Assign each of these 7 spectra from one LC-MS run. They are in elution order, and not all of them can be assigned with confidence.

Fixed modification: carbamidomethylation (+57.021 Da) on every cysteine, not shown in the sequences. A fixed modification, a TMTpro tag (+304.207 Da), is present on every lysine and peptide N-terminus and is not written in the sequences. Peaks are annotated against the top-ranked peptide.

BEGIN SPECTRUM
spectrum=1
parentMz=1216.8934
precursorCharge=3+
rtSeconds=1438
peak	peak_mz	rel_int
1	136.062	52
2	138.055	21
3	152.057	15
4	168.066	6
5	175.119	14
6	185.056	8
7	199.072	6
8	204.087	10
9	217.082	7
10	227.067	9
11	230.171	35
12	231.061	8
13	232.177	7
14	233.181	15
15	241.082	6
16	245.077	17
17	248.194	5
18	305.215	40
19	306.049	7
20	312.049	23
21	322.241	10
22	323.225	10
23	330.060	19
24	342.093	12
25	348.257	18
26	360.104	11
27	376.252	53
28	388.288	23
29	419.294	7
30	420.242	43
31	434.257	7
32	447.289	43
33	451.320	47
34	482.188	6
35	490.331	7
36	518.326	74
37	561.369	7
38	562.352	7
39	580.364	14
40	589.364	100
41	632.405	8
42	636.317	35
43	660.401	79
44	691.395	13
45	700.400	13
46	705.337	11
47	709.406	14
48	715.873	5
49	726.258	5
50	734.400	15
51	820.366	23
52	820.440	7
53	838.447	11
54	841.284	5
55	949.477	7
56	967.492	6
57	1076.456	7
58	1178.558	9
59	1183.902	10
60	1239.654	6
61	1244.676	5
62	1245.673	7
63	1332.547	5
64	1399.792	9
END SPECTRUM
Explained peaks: 305.215 [cleaved tag]; 420.242 [b1]; 451.320 [y1]; 562.352 [y2-H2O]; 580.364 [y2]; 636.317 [b3]; 691.395 [y3-H2O]; 700.400 [y6(2+)]; 705.337 [b4-H3PO4]; 709.406 [y3]; 820.366 [b5-H3PO4]; 820.440 [y4-H2O]; 838.447 [y4]; 949.477 [y5-H2O]; 967.492 [y5]; 1183.902 [prec-H3PO4(3+)]; 1399.792 [y6]
Top hit: DTDS[Phospho]DREAGTETGGENNDKEEEEK isolated at M+1
Estimated confidence: 35%
Could also be: DTDS[Phospho]DREAGTETGGENN[Deamidated]DKEEEEK [25%]; DTDS[Phospho]DREAGTETGGEN[Deamidated]NDKEEEEK [20%]

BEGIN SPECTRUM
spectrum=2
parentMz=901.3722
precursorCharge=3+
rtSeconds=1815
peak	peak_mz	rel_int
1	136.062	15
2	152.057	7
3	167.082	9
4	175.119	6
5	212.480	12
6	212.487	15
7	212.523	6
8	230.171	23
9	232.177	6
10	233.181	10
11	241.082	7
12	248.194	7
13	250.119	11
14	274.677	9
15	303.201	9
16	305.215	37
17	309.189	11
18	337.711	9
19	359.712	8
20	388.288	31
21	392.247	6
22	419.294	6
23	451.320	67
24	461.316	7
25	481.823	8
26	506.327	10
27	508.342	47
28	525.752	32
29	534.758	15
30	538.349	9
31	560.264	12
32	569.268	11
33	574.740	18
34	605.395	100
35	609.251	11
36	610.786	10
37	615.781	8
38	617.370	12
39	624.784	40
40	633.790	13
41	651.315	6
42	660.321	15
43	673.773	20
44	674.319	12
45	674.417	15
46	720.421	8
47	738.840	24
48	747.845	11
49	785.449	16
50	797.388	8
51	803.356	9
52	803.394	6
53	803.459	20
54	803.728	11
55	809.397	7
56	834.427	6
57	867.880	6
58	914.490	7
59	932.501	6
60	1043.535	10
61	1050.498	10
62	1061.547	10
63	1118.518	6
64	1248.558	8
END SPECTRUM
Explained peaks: 274.677 [b2(2+)]; 303.201 [y3(2+)]; 305.215 [cleaved tag]; 309.189 [b3-H3PO4(2+)]; 337.711 [y4-H3PO4(2+)]; 359.712 [b4-H3PO4(2+)]; 392.247 [b1]; 451.320 [y1]; 508.342 [y2]; 525.752 [b7-H3PO4(2+)]; 574.740 [b7(2+)]; 605.395 [y3]; 609.251 [b8-H3PO4(2+)]; 617.370 [b3-H3PO4]; 673.773 [b9-H3PO4(2+)]; 674.417 [y4-H3PO4]; 803.459 [y5-H3PO4]; 932.501 [y6-H3PO4]; 1050.498 [b7-H3PO4]; 1061.547 [y7-H3PO4]
Top hit: SRS[Phospho]TCGDS[Phospho]EVEEES[Phospho]PGK
Estimated confidence: 95%
Could also be: -
Precursor mass error: +2.6 ppm | Explained intensity: 49% | Backbone bonds with an ion: 6 of 16 | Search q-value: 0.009

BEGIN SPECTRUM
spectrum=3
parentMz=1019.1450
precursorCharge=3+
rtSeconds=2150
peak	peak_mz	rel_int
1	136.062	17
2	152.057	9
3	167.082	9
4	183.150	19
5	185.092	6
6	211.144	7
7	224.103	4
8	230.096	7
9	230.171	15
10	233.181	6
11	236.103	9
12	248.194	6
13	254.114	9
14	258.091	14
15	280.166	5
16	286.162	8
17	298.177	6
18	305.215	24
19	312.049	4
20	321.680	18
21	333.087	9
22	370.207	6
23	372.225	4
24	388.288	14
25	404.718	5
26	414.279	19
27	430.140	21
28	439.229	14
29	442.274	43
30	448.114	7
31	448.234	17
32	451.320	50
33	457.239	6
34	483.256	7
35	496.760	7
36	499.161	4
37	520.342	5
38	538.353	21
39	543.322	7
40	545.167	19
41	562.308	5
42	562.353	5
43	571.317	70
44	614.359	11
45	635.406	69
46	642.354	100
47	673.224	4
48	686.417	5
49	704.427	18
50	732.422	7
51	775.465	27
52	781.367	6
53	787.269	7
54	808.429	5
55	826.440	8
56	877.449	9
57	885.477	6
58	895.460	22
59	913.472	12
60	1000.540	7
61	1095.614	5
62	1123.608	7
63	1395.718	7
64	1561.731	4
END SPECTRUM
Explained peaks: 167.082 [int. PS-H2O]; 183.150 [int. PL-CO]; 185.092 [int. PS]; 211.144 [int. PL]; 230.096 [int. PC-CO]; 258.091 [int. PC]; 280.166 [int. SPL-H2O]; 286.162 [b2(2+)]; 298.177 [int. SPL]; 305.215 [cleaved tag]; 321.680 [b3(2+)]; 333.087 [int. CGD]; 370.207 [b4(2+)]; 404.718 [b5-H2O(2+)]; 414.279 [a1]; 430.140 [int. PCGD]; 442.274 [b1]; 448.114 [int. CGDD]; 448.234 [b6-H2O(2+)]; 451.320 [y1]; 457.239 [b6(2+)]; 483.256 [int. PLSGQ]; 496.760 [b7-H2O(2+)]; 520.342 [y2-H2O]; 538.353 [y2]; 543.322 [a2]; 545.167 [int. PCGDD]; 562.308 [b8(2+)]; 571.317 [b2]; 614.359 [a3]; 635.406 [y3]; 642.354 [b3]; 673.224 [int. PCGDDQ]; 704.427 [y4-H3PO4]; 775.465 [y5-H3PO4]; 781.367 [y12-H3PO4(2+)]; 808.429 [b5-H2O]; 826.440 [b5]; 885.477 [a6]; 895.460 [b6-H2O]; 913.472 [b6]; 1095.614 [a8]; 1123.608 [b8]; 1395.718 [b11]; 1561.731 [y12-H3PO4]
Top hit: HEAPSSPLSGQPCGDDQNAS[Phospho]PSK isolated at M+1
Estimated confidence: 99%
Could also be: -
Explained intensity: 83% | Backbone bonds with an ion: 11 of 22 | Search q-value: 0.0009

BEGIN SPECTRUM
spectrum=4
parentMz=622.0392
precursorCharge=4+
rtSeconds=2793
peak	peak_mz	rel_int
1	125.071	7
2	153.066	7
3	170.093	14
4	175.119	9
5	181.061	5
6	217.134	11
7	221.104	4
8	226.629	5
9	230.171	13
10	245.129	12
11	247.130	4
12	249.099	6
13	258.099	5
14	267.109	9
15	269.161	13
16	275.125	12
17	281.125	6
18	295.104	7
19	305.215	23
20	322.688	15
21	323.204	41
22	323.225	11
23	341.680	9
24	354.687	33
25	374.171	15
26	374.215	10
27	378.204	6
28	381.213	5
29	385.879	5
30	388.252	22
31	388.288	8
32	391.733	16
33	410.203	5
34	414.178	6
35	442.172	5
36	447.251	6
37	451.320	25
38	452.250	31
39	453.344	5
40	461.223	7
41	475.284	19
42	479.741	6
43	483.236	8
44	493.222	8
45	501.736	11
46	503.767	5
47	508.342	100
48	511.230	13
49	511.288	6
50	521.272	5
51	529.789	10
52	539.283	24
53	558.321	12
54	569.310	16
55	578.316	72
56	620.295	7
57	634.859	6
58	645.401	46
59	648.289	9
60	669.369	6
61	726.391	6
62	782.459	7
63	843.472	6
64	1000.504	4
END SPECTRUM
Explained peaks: 217.134 [int. PF-CO]; 245.129 [int. PF]; 247.130 [int. HH-CO]; 249.099 [int. EH-H2O]; 267.109 [int. EH]; 275.125 [int. HH]; 305.215 [cleaved tag]; 323.204 [y3(2+)]; 374.171 [int. PFE]; 385.879 [y7(3+)]; 391.733 [y4(2+)]; 414.178 [int. FEH]; 447.251 [y5-H2O(2+)]; 451.320 [y1]; 452.250 [b1]; 475.284 [b2-CH4SO]; 508.342 [y2]; 511.230 [int. PFEH]; 511.288 [a2]; 521.272 [b2-H2O]; 529.789 [y6(2+)]; 539.283 [b2]; 569.310 [y7-H2O(2+)]; 578.316 [y7(2+)]; 634.859 [y8(2+)]; 645.401 [y3]; 648.289 [int. PFEHH]; 669.369 [y9-H3PO4(2+)]; 726.391 [y10-H3PO4(2+)]; 782.459 [y4]
Top hit: M[Oxidation]STS[Phospho]QNS[Phospho]IPFEHHGK isolated at M+1
Estimated confidence: 50%
Could also be: M[Oxidation]ST[Phospho]SQNS[Phospho]IPFEHHGK isolated at M+1 [40%]; M[Oxidation]S[Phospho]TSQNS[Phospho]IPFEHHGK isolated at M+1 [5%]

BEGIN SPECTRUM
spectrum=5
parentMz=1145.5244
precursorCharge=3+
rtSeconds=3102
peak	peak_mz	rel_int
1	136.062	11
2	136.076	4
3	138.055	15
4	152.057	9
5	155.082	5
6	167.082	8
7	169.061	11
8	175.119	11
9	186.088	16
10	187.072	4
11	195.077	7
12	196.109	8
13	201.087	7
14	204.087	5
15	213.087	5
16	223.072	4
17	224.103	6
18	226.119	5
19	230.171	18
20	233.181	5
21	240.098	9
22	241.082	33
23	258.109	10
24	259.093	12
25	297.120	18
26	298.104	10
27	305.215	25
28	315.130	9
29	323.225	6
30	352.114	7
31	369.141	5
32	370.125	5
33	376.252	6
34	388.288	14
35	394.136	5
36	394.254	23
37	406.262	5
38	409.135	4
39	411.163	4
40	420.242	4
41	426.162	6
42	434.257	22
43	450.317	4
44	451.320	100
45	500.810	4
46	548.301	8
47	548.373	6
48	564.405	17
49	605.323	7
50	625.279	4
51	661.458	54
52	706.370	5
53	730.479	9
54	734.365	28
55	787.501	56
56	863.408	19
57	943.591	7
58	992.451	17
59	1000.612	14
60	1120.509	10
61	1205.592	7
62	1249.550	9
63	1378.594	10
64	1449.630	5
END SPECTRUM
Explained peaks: 169.061 [int. GE-H2O]; 186.088 [int. GQ]; 187.072 [int. GE]; 201.087 [int. EA]; 240.098 [int. EQ-H2O]; 241.082 [int. EE-H2O]; 258.109 [int. EQ]; 259.093 [int. EE]; 297.120 [int. EGQ-H2O]; 305.215 [cleaved tag]; 315.130 [int. EGQ]; 394.254 [y5-H3PO4(2+)]; 406.262 [a1]; 434.257 [b1]; 451.320 [y1]; 500.810 [y8-H3PO4(2+)]; 548.301 [b3]; 564.405 [y2]; 605.323 [b4]; 661.458 [y3]; 706.370 [a5]; 730.479 [y4-H3PO4]; 734.365 [b5]; 787.501 [y5-H3PO4]; 863.408 [b6]; 943.591 [y7-H3PO4]; 992.451 [b7]; 1000.612 [y8-H3PO4]; 1120.509 [b8]; 1249.550 [b9]; 1378.594 [b10]; 1449.630 [b11]
Top hit: EGGGEEEQEEAEEEGQEGQGGVGS[Phospho]PLK isolated at M+1
Estimated confidence: 98%
Could also be: -
Explained intensity: 72% | Backbone bonds with an ion: 13 of 26 | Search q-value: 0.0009

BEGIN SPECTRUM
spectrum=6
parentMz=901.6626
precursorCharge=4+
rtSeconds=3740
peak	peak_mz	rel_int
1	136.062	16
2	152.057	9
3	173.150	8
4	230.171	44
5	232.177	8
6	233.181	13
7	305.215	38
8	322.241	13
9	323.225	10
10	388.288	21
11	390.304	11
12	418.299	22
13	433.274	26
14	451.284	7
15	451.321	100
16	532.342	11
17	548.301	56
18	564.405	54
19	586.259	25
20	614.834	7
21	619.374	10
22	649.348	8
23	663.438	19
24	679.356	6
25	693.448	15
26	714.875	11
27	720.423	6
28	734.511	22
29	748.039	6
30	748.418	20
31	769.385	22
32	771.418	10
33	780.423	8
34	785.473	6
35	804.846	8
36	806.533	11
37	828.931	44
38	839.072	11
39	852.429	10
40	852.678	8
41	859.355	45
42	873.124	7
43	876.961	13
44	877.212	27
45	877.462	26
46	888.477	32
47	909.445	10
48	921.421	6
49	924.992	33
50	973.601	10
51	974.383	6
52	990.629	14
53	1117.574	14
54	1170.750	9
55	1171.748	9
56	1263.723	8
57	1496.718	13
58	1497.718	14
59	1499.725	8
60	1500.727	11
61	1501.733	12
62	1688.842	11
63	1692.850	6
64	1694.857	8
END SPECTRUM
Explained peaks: 305.215 [cleaved tag]; 433.274 [b1]; 451.321 [y1]; 548.301 [b2]; 564.405 [y2]; 663.438 [y6(2+)]; 693.448 [y3]; 785.473 [y8(2+)]; 806.533 [y4]; 839.072 [y15(3+)]
Top hit: QN[Deamidated]GS[Phospho]NDSDRY[Phospho]SDNDEDSKIELK isolated at M+1
Estimated confidence: 80%
Could also be: -

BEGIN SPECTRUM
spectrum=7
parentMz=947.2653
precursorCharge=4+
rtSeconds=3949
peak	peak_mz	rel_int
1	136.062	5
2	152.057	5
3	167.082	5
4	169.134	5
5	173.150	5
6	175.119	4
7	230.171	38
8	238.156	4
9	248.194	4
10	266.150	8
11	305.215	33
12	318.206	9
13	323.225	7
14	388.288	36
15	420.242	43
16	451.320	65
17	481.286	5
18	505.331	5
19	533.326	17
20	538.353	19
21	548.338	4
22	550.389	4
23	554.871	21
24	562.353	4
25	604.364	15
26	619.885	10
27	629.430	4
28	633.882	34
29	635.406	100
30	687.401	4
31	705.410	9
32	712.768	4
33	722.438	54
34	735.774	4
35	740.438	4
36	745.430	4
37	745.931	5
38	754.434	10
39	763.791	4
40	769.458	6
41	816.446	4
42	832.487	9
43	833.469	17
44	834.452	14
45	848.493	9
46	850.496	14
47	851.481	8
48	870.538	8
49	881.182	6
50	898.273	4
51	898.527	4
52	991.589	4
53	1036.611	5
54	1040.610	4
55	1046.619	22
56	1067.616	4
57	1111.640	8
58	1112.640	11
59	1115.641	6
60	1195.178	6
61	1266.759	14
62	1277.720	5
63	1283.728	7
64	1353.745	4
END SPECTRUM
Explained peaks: 305.215 [cleaved tag]; 318.206 [y3(2+)]; 420.242 [b1]; 451.320 [y1]; 505.331 [a2]; 533.326 [b2]; 538.353 [y2]; 562.353 [int. EK]; 604.364 [b3]; 629.430 [int. PVK]; 633.882 [b6(2+)]; 635.406 [y3]; 687.401 [b4-H2O]; 705.410 [b4]; 722.438 [y4]; 745.430 [b9-H3PO4(2+)]; 745.931 [b9-H3PO4(2+) M+1]; 816.446 [b5-H2O]; 832.487 [y5-H2O]; 833.469 [y5-NH3]; 834.452 [b5]; 850.496 [y5]; 1046.619 [y7]; 1115.641 [y8-H3PO4]; 1266.759 [b6]; 1277.720 [b16-H2O(2+)]; 1283.728 [y10-H3PO4]
Top hit: DIATEKPGS[Phospho]PVKSTPAS[Phospho]PVQSPSK isolated at M+1
Estimated confidence: 60%
Could also be: DIATEKPGSPVKST[Phospho]PAS[Phospho]PVQSPSK isolated at M+1 [25%]; DIATEKPGSPVKS[Phospho]TPAS[Phospho]PVQSPSK isolated at M+1 [10%]

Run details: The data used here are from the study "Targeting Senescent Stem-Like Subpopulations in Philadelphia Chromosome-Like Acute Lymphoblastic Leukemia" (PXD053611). The sample analysed here came from Mus musculus. Experimental condition: run type: fraction series; material: leukemia cells from xenograft; health: CRLF2-rearranged Ph-like B-cell acute lymphoblastic leukemia; treatment: ruxolitinib in vivo; extract: TiO2 phosphopeptide enrichment; mixed channels: ruxolitinib 0, 3, 7, 28, 56 days in two xenograft models; fraction: 4. The digest was prepared with trypsin. Spectra were recorded on Q Exactive HF using HCD fragmentation.